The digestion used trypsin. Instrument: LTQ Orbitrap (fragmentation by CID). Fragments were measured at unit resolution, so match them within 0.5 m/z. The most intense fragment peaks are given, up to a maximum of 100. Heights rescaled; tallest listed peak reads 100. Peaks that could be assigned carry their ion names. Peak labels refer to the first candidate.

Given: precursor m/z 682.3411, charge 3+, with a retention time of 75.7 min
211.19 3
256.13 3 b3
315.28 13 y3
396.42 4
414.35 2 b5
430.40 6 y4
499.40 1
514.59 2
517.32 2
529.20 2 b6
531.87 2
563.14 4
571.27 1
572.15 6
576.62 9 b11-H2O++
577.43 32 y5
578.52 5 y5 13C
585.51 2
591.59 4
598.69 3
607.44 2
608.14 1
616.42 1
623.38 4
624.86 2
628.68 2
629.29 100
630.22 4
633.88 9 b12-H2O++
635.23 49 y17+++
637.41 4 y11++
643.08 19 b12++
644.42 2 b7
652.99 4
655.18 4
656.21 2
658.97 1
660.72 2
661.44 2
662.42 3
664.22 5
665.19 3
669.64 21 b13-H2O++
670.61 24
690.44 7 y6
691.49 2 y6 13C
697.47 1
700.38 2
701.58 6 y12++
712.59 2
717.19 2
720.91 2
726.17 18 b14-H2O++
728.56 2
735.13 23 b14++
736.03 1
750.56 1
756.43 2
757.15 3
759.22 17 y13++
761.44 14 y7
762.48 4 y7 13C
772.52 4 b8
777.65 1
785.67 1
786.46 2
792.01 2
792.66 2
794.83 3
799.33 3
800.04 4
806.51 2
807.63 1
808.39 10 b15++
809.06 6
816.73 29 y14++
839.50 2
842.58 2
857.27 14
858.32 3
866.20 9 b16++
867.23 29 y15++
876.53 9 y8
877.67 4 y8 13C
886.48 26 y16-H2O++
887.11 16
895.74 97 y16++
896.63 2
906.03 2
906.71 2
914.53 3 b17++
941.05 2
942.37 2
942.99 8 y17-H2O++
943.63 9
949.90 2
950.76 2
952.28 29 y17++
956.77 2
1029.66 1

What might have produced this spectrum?
AALGTDDKPNWDALFDPAK
Conf.: confident

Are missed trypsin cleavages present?
Count: 0.

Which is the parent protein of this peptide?
Putrescine-binding periplasmic protein (EHI47_35990, A0A444HJ17, Rhizobium leguminosarum), residues 146 to 164 (not unique: other genes encoding it, 2).

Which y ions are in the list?
y3, y4, y5, y6, y7, y8, y11, y12, y13, y14, y15, y16 and y17.